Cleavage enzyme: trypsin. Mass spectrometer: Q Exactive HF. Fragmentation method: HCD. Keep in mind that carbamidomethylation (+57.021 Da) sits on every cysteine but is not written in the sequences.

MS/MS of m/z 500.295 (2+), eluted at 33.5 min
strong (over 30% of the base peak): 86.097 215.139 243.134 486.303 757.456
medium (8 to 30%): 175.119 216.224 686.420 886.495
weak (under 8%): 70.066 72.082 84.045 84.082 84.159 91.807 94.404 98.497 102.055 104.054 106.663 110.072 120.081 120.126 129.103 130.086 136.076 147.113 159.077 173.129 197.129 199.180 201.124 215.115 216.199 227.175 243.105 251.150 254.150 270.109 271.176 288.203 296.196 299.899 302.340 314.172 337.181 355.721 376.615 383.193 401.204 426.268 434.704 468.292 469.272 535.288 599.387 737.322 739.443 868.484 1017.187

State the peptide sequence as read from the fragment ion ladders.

The neutral mass is 998.575 Da for the 2+ precursor at m/z 500.295.

Start at 19.018 (water plus a proton) and follow the y series from the C-terminus:
y1 175.119: +156.101 = R
y2 288.203: +113.084 = L/I
y4 486.303: +198.100 = a gap that fits P + T (order open)
y5 599.387: +113.084 = L/I
y6 686.420: +87.033 = S
y7 757.456: +71.036 = A
y8 886.495: +129.039 = E
Mass difference, last y ion to MH+: 113.09 = L/I

b ions read from the N-terminal end; the starting point is a proton (1.007):
b2 243.134: +242.127 = a gap that fits E + L/I, or K + N (order open)
b3 314.172: +71.038 = A
b4 401.204: +87.032 = S

These singly charged ions give only part of the sequence: LEASL{198.100}LR. Each L may be isoleucine.

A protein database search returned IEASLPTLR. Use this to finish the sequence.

Gap 198.100 -> PT (198.100)
Its calculated mass is 998.576 Da, and the precursor gives 998.575.

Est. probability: 99%
Fragment ions: y1 (175.12); y2 (288.20); y4 (486.30); y5 (599.39); y6 (686.42); y7 (757.46); y8 (886.50); b2 (243.13); b3 (314.17); b4 (401.20); y2-NH3 (271.18); y4-H2O (468.29); y4-NH3 (469.27); y7-H2O (739.44); y8-H2O (868.48); b4-H2O (383.19); a2 (215.14); int. AS (159.08); int. SL-CO (173.13); int. SL (201.12); imm(P) (70.07); imm(E-H2O) (84.05); imm(L/I) (86.10); imm(E) (102.06)